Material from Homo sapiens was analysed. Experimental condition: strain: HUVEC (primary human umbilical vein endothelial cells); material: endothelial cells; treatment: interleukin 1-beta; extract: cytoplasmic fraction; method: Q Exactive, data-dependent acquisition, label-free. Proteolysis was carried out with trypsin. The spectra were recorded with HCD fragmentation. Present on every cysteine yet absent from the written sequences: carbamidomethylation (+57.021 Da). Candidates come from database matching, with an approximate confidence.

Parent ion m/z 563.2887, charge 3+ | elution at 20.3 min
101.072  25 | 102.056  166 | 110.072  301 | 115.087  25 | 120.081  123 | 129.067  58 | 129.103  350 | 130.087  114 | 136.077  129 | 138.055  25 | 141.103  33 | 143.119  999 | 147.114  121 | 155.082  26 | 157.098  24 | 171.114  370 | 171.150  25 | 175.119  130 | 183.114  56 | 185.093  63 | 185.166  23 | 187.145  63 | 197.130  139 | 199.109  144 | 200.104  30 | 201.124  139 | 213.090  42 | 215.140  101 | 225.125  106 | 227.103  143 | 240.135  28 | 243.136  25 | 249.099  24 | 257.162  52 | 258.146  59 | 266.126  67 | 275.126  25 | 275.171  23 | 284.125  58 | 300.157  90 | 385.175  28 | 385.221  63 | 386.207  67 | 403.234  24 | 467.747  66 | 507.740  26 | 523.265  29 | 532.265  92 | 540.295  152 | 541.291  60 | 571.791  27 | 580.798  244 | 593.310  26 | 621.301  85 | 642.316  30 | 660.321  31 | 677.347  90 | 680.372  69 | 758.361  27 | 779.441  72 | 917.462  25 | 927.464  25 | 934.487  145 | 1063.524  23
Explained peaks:
101.072,imm(Q)
102.056,imm(E)
110.072,imm(H)
129.103,y1-H2O+
130.087,y1-NH3+
143.119,a2+
147.114,y1+
171.114,b2+
183.114,int(SL-H2O)
185.093,int(DP-CO)
199.109,int(PE-CO)
201.124,int(SL)
213.090,int(DP)
215.140,int(LE-CO)
225.125,int(LE-H2O)
227.103,int(PE)
243.136,int(LE)
257.162,y2-H2O+
258.146,y2-NH3+
266.126,int(HQ)
275.126,int(HH)
275.171,y2+
284.125,int(PEG)
300.157,b3+
385.221,y3-H2O+
386.207,y3-NH3+
403.234,y3+
467.747,y8++
523.265,y4-NH3+
532.265,y9++
540.295,y4+
571.791,y10-H2O++
580.798,y10++
621.301,int(PEGSLH)
660.321,y5-NH3+
677.347,y5+
917.462,y8-NH3+
934.487,y8+
1063.524,y9+
Proposed sequence: GLELDPEGSLHHQQK [firm]
Precursor error: +6.9 ppm
Backbone bonds with an ion: 10 of 14
Protein match: Integrin alpha-5 (ITGA5, P08648)
Protein's organism: Homo sapiens
Residues the ladder does not order: G1-L2, L4-D5, G8-L10